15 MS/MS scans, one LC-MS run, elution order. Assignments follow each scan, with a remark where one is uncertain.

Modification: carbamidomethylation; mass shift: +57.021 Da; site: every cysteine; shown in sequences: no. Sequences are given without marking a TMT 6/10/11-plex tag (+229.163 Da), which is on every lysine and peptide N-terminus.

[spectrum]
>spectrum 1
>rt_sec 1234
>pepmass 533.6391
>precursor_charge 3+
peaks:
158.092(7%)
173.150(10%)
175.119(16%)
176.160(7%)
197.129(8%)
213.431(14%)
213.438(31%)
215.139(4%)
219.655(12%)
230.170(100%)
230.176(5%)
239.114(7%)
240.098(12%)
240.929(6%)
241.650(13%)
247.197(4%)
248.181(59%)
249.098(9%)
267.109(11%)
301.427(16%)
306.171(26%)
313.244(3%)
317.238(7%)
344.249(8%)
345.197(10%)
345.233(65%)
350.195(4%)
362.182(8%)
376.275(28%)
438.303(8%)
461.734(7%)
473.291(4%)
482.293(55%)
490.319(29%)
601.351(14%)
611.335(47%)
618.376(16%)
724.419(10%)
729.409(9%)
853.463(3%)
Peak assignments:
376.275	y1+ +K
490.319	y2+ +N
618.376	y3+ +Q
482.293	b2+ +VH[Oxidation]
241.650	b2++
611.335	b3+ +E
306.171	b3++
724.419	b4+ +L
853.463	b5+ +E
473.291	y2-NH3+
601.351	y3-NH3+
729.409	y4-NH3+
230.170	cleaved tag
Hits:
- VH[Oxidation]ELEQQNK, probability 0.25

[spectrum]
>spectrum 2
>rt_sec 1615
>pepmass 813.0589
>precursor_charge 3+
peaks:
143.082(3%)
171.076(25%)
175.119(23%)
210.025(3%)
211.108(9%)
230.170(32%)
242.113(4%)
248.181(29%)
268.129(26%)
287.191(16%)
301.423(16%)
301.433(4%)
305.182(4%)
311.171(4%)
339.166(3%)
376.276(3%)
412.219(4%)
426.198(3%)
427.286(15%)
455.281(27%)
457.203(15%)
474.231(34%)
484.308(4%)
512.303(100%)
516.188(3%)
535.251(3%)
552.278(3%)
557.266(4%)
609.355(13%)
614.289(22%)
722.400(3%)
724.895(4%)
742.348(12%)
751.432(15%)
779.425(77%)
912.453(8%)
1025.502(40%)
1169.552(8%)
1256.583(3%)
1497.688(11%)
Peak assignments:
175.119	y1+ +R
474.231	y4+ +P[Oxidation]GE
287.191	b1+ +G
455.281	b3+ +PA
512.303	b4+ +G
609.355	b5+ +P
722.400	b6+ +P[Oxidation]
779.425	b7+ +G
457.203	y4-NH3+
557.266	y5-CH4SO+
614.289	y6-CH4SO+
742.348	y7-CH4SO+
912.453	y9-CH4SO+
1025.502	y10-CH4SO+
1169.552	y12-CH4SO+
1256.583	y13-CH4SO+
1497.688	y16-CH4SO+
427.286	a3+
484.308	a4+
751.432	a7+
143.082	internal-P[Oxidation]G-CO
171.076	internal-P[Oxidation]G
211.108	internal-PP[Oxidation]
242.113	internal-P[Oxidation]GA
268.129	internal-GPP[Oxidation]
339.166	internal-AGPP[Oxidation]
412.219	internal-P[Oxidation]GLQ
426.198	internal-PP[Oxidation]GAS
535.251	internal-PP[Oxidation]GPP[Oxidation]G
230.170	cleaved tag
Hits:
- GPAGPP[Oxidation]GPP[Oxidation]GASGSP[Oxidation]GLQGM[Oxidation]P[Oxidation]GER, probability 0.25
- GPAGPP[Oxidation]GP[Oxidation]P[Oxidation]GASGSP[Oxidation]GLQGMP[Oxidation]GER, probability 0.10
Localization is not certain.

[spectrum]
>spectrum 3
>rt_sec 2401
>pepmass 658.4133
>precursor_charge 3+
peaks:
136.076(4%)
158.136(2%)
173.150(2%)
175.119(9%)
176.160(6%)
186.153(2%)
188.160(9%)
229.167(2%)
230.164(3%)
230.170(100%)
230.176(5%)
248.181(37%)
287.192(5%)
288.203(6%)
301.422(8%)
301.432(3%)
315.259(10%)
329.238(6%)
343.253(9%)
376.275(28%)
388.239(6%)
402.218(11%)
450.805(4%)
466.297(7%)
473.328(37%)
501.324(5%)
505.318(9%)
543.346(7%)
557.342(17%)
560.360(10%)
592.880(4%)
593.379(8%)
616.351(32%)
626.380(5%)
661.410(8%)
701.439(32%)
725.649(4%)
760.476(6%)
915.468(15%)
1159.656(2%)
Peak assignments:
376.275	y1+ +K
473.328	y2+ +P
560.360	y3+ +S
661.410	y4+ +T
760.476	y5+ +V
701.439	y9++
343.253	b1+ +I
557.342	b6++
315.259	a1+
543.346	a3+
230.170	cleaved tag
Hits:
- INNKANVVTSPK with an M+1 precursor, probability 0.99
Mods: only the fixed ones
Explained intensity: 54%
Organism: Mus musculus

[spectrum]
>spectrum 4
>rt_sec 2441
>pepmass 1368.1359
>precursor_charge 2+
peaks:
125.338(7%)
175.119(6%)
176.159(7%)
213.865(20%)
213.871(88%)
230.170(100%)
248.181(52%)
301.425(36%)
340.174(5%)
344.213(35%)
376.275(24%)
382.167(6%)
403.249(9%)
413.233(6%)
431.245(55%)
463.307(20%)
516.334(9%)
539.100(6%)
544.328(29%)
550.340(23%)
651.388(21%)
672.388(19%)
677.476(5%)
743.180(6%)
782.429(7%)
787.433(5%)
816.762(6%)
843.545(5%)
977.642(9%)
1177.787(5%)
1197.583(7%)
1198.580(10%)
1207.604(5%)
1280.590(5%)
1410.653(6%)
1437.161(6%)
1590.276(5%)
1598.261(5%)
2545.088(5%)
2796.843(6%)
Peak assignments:
376.275	y1+ +K
463.307	y2+ +S
550.340	y3+ +S
651.388	y4+ +T
782.429	y5+ +M
1197.583	y9+
344.213	b1+ +N
431.245	b2+ +S
544.328	b3+ +I
672.388	b4+ +Q
413.233	b2-H2O+
403.249	a2+
516.334	a3+
230.170	cleaved tag
1198.580	y9+ 13C
Hits:
- NSIQNQESYEDGPCTMTSSK with an M+1 precursor, probability 0.55
- NSIQN[Deamidated]QESYEDGPCTMTSSK, probability 0.30
- NSIQNQ[Deamidated]ESYEDGPCTMTSSK, probability 0.10
The extra dalton could be deamidation or an isotope peak.
Organism: Mus musculus

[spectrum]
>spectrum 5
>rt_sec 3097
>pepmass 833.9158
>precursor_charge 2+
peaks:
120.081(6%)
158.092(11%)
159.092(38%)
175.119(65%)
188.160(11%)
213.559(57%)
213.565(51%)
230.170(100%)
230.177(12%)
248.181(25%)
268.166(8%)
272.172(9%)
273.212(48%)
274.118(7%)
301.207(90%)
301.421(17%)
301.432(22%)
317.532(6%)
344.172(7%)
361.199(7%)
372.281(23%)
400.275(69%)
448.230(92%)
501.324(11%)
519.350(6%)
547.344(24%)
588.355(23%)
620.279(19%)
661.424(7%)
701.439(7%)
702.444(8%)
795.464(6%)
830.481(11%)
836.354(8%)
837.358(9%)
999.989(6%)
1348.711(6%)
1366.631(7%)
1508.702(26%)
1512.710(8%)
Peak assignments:
175.119	y1+ +R
361.199	y2+ +W
448.230	y3+ +S
620.279	y5+ +GD
836.354	y7+ +SE
301.207	b1+ +A
400.275	b2+ +V
501.324	b3+ +T
588.355	b4+ +S
701.439	b5+ +L
830.481	b6+ +E
158.092	y1-NH3+
344.172	y2-NH3+
273.212	a1+
372.281	a2+
274.118	internal-SW
159.092	immonium W
230.170	cleaved tag
702.444	b5+ 13C
837.358	y7+ 13C
Hits:
- AVTSLESEGDSWR with an M+1 precursor, probability 0.99
Mods: only the fixed ones
Explained intensity: 67%
Organism: Mus musculus

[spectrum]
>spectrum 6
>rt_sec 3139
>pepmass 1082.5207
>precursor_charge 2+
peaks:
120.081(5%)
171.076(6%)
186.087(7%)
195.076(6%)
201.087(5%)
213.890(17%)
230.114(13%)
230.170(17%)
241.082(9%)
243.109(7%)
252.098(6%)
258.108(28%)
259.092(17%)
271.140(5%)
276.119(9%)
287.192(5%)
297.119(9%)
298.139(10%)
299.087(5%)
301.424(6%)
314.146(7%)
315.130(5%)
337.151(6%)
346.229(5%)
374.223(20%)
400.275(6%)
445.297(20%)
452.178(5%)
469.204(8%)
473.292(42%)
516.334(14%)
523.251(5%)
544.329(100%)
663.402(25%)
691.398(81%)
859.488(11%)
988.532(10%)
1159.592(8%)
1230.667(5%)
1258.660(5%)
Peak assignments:
276.119	y2+ +QE
287.192	b1+ +G
374.223	b2+ +S
473.292	b3+ +V
544.329	b4+ +A
691.398	b5+ +F
859.488	b7+ +PA
988.532	b8+ +E
1159.592	b10+ +NG
1258.660	b11+ +V
258.108	y2-H2O+
259.092	y2-NH3+
346.229	a2+
445.297	a3+
516.334	a4+
663.402	a5+
1230.667	a11+
186.087	internal-NA
201.087	internal-AE
230.114	internal-TQ
243.109	internal-QN
271.140	internal-NGV
297.119	internal-AEN-H2O
298.139	internal-PAE
314.146	internal-QNA
315.130	internal-AEN
469.204	internal-PAENG
120.081	immonium F
230.170	cleaved tag
Hits:
- GSVAFPAENGVQNAESTQE, probability 0.99
Mods: only the fixed ones
Explained intensity: 87%
Organism: Mus musculus

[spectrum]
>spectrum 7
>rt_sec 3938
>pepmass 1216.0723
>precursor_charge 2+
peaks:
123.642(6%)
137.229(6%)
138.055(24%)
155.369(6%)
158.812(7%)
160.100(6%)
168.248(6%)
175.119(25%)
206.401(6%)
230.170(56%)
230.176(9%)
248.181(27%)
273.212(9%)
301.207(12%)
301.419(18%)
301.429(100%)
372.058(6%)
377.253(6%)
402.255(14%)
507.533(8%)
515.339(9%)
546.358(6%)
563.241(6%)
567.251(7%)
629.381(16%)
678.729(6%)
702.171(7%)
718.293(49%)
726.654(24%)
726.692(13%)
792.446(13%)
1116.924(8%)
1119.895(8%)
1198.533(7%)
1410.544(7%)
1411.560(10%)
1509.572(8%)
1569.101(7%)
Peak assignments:
175.119	y1+ +R
718.293	y7+
301.207	b1+ +A
402.255	b2+ +T
515.339	b3+ +L
629.381	b4+ +N
792.446	b5+ +Y
273.212	a1+
230.170	cleaved tag
Hits:
- ATLNYLNGDYEVEPGCGGDR with an M+2 precursor, probability 0.85
Mods: only the fixed ones
Explained intensity: 36%
Organism: Mus musculus

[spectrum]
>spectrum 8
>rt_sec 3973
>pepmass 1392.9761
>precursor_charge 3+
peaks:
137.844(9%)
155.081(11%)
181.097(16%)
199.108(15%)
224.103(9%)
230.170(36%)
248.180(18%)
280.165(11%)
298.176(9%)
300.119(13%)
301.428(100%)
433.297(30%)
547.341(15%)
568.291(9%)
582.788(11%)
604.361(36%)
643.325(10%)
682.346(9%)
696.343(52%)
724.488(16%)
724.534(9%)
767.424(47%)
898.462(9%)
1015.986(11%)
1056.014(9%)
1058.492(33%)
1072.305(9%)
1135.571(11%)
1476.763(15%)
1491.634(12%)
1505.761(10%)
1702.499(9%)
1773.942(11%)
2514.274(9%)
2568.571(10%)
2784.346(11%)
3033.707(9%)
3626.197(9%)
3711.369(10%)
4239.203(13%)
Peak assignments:
433.297	y2+ +GK
547.341	y3+ +N
604.361	y4+ +G
767.424	y5+ +Y
898.462	y6+ +M
1058.492	y7+ +C
696.343	b11++
280.165	internal-PTV-H2O
298.176	internal-PTV
300.119	internal-PSD
230.170	cleaved tag
Hits:
- RCSETGGSVVELPTVSQEPSGPSDSETDCMYGNGK with an M+1 precursor, probability 0.45
- RCSETGGSVVELPTVSQ[Deamidated]EPSGPSDSETDCMYGNGK, probability 0.15
The extra dalton could be deamidation or an isotope peak.

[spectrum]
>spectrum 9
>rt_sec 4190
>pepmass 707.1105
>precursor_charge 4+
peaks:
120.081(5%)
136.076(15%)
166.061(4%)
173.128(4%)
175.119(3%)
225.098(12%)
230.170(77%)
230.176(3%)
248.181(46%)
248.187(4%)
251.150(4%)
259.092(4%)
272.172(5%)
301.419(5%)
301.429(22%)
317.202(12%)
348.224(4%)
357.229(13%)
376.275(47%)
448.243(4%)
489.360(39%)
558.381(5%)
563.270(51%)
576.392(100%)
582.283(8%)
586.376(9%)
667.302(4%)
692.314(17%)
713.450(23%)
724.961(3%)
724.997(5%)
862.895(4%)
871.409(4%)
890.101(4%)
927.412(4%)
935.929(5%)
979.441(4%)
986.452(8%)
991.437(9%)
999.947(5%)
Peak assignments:
376.275	y1+ +K
489.360	y2+ +L
576.392	y3+ +S
713.450	y4+ +H
357.229	y4++
317.202	b1+ +S
448.243	b2+ +M
563.270	b3+ +D
692.314	b4+ +E
582.283	b8++
999.947	b14++
558.381	y3-H2O+
348.224	y4-H2O++
991.437	b14-NH3++
225.098	internal-HS
251.150	internal-IH
259.092	internal-EE
136.076	immonium Y
230.170	cleaved tag
Hits:
- SMDESRLDREYEEEIHSLK with an M+1 precursor, probability 0.99
Mods: only the fixed ones
Explained intensity: 74%
Organism: Mus musculus

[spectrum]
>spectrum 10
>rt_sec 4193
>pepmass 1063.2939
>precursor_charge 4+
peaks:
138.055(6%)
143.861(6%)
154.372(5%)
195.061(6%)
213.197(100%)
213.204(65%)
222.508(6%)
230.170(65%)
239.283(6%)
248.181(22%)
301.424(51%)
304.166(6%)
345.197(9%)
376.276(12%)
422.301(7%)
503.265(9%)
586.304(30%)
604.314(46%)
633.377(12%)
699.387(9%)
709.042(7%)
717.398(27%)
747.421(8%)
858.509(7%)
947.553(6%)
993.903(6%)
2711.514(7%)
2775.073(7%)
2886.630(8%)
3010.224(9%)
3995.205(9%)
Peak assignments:
376.276	y1+ +K
633.377	y4+ +GEA
747.421	y5+ +N
345.197	b1+ +D
503.265	b3+ +AS
604.314	b4+ +T
717.398	b5+ +I
586.304	b4-H2O+
699.387	b5-H2O+
230.170	cleaved tag
Hits:
- DASTIPIPETKPEDVKDECNMENAENGEAK with an M+2 precursor, probability 0.45
- DASTIPIPETKPEDVKDECN[Deamidated]MENAENGEAK with an M+1 precursor, probability 0.05
- DASTIPIPETKPEDVKDECNMEN[Deamidated]AENGEAK with an M+1 precursor, probability 0.05
The extra dalton could be deamidation or an isotope peak.

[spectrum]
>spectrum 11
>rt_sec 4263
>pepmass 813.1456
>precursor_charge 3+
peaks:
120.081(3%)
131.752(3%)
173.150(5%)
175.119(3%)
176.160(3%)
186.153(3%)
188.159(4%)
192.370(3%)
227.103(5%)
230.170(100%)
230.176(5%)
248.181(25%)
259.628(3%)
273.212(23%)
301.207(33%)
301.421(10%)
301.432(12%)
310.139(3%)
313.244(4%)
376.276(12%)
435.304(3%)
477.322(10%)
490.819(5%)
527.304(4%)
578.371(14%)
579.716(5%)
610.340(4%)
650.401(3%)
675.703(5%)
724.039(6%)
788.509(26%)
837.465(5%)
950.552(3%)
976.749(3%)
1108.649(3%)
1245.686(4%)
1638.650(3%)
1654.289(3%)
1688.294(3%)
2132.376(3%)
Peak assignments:
376.276	y1+ +K
477.322	y2+ +T
578.371	y3+ +T
788.509	y5+ +PI
301.207	b1+ +A
527.304	b3+ +PE
610.340	b4-CH4SO+
837.465	b6-CH4SO+
950.552	b7-CH4SO+
273.212	a1+
230.170	cleaved tag
Hits:
- APEM[Oxidation]INLYGGKPITTK with an M+1 precursor, probability 0.85
Mods: oxidation on M4
Explained intensity: 62%
Organism: Mus musculus

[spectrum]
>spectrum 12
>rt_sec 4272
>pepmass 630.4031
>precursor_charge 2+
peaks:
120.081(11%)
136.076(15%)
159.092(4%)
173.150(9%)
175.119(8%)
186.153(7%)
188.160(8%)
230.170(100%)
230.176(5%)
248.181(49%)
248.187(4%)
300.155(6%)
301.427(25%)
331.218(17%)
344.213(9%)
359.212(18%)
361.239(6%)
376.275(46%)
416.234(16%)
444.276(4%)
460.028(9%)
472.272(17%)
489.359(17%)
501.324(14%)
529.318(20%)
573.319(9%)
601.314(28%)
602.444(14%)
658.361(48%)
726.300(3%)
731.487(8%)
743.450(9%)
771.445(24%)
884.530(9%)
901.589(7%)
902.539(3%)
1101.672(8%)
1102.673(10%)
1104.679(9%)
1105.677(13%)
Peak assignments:
376.275	y1+ +K
489.359	y2+ +I
602.444	y3+ +I
731.487	y4+ +E
529.318	b3+ +DIA
658.361	b4+ +E
771.445	b5+ +I
884.530	b6+ +I
501.324	a3+
743.450	a5+
230.170	cleaved tag
Hits:
- DIAEIIK, probability 0.40

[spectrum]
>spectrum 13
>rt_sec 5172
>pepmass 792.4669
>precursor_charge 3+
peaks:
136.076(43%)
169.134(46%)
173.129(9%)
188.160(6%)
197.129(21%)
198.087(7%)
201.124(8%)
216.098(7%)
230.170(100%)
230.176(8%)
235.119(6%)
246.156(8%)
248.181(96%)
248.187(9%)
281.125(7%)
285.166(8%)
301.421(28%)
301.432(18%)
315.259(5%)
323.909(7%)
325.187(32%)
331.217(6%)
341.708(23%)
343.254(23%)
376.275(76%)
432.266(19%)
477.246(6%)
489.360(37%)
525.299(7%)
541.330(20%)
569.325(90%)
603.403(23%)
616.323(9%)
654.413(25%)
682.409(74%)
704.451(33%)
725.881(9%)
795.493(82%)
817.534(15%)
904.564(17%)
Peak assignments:
376.275	y1+ +K
489.360	y2+ +I
603.403	y3+ +N
704.451	y4+ +T
817.534	y5+ +L
904.564	y6+ +S
331.217	b1+ +T
432.266	b2+ +T
569.325	b3+ +H
285.166	b3++
682.409	b4+ +L
341.708	b4++
795.493	b5+ +L
541.330	a3+
654.413	a4+
169.134	internal-PV-CO
173.129	internal-SL-CO
197.129	internal-PV
198.087	internal-QS-H2O
201.124	internal-SL
216.098	internal-QS
325.187	internal-PVQ
136.076	immonium Y
230.170	cleaved tag
Hits:
- TTHLLPVQSTYSLTNIK with an M+1 precursor, probability 0.99
Mods: only the fixed ones
Explained intensity: 76%
Organism: Mus musculus

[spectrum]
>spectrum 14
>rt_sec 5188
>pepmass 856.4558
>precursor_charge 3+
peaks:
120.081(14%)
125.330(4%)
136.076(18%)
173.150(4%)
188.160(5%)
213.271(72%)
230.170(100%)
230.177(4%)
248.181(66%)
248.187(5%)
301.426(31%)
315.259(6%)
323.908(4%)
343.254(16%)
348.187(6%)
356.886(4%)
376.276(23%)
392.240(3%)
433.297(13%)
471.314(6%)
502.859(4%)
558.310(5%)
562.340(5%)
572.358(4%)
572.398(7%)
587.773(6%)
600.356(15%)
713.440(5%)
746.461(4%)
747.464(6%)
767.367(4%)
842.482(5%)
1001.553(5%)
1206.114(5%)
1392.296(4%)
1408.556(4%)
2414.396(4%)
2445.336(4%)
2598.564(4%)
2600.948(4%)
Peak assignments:
376.276	y1+ +K
433.297	y2+ +G
562.340	y3+ +E
746.461	y5+ +AL
343.254	b1+ +L
471.314	b2+ +Q
600.356	b3+ +E
713.440	b4+ +L
842.482	b5+ +E
315.259	a1+
572.358	a3+
136.076	immonium Y
230.170	cleaved tag
747.464	y5+ 13C
Hits:
- LQELEGTYEENERALEGK with an M+1 precursor, probability 0.98
Mods: only the fixed ones
Explained intensity: 45%
Organism: Mus musculus

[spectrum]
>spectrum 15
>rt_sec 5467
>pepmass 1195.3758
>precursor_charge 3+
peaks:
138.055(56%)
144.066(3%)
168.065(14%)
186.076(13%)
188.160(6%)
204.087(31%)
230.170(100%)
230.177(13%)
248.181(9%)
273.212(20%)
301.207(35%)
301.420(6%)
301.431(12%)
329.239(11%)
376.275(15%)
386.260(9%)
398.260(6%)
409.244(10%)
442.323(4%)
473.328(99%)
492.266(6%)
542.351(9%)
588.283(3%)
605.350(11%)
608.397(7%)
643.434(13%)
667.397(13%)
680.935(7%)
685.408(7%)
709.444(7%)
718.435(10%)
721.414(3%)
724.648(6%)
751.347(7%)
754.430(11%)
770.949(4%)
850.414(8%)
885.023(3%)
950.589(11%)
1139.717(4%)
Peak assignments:
376.275	y1+ +K
473.328	y2+ +P
685.408	y4+ +PD
1139.717	y6+ +PK
301.207	b1+ +A
398.260	b2+ +P
608.397	b4+ +PL
709.444	b5+ +T
667.397	y4-H2O+
273.212	a1+
409.244	internal-PPLT
542.351	internal-PSK
230.170	cleaved tag
Hits:
- APPLTPSKPPVVVDWASGVSPKPDPK with an M+1 precursor, probability 0.90
Mods: only the fixed ones
Explained intensity: 53%
Organism: Mus musculus

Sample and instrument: Source species: Mus musculus. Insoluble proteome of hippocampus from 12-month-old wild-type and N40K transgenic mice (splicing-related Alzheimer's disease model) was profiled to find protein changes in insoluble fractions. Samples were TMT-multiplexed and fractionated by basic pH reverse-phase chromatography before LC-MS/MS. Hippocampus extracted with RIPA; insoluble pellet in 8 M urea/2% SDS, in-gel digestion, TMT labeling, basic pH RP-HPLC into 80 fractions, 2.5 h C18 nanoLC gradient, Q Exactive HF data-dependent MS/MS. Recorded for this sample: run type: fraction series; material: hippocampus; time: 12 months of age; extract: RIPA-insoluble fraction (8 M urea, 2% SDS); tmt mix: wild type and N40K transgenic; fraction: 29. Digestion enzyme: trypsin. The peptide ions were fragmented by HCD; the mass spectrometer was Q Exactive HF.